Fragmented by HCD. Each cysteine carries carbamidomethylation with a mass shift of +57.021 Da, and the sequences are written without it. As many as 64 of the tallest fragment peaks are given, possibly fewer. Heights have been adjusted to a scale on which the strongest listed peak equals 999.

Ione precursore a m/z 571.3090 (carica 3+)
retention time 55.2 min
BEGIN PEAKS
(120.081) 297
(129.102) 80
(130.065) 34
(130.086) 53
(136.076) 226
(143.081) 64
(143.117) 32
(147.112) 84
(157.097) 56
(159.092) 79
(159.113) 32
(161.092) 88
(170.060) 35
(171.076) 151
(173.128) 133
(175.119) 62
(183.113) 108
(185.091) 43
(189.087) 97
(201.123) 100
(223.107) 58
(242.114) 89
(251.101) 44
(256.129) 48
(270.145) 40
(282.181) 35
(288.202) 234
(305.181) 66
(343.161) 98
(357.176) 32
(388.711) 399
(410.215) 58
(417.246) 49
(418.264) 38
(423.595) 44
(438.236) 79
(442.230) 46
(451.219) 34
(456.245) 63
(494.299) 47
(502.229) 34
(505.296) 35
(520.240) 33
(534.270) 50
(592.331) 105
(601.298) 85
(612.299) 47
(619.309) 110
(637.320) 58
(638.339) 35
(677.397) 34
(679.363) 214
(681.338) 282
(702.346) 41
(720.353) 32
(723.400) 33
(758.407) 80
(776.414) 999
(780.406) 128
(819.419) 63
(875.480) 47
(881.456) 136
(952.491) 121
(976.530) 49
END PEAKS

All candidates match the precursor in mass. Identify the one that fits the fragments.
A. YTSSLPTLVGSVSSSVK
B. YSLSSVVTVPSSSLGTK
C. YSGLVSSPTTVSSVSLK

YSLSSVVTVPSSSLGTK, candidate B. Matches (b and y ions) = 1 for A, 13 for B and 2 for C.

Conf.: 99%
Fragment matches: y1-H2O = 129.102, y1-NH3 = 130.086, imm. Y = 136.076, y1 = 147.112, internal PS-CO = 157.097, internal PS = 185.091, y4-NH3 2+ = 201.123, a2 = 223.107, b2 = 251.101, y3 = 305.181, y8 2+ = 388.711, y4 = 418.264, b4 = 451.219, y5 = 505.296, b5-H2O = 520.240, y6 = 592.331, b6-H2O = 619.309, b6 = 637.320, y7 = 679.363, y8-H2O = 758.407, y8 = 776.414, b8-H2O = 819.419, y9 = 875.480, y10 = 976.530